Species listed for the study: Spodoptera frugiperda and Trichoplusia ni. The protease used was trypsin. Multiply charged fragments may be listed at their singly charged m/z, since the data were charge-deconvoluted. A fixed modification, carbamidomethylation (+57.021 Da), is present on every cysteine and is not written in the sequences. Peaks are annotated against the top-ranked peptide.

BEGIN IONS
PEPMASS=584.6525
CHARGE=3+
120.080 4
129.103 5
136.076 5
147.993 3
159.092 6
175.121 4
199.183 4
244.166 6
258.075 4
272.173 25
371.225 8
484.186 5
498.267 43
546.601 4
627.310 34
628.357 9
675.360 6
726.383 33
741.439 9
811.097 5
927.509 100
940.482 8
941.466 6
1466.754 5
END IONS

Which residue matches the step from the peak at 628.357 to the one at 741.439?
The interval measures 113.082 and matches leucine or isoleucine (L/I), residue mass 113.084.

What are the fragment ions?
175.121: y1, 272.173: y2, 498.267: y4, 627.310: y5, 726.383: y6, 940.482: y8, 628.357: b5, 741.439: b6, 371.225: b6^2, 927.509: b8, 120.080: Imm-F

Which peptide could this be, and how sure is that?
FRPLNLADVVEPEPR (prob. 0.99)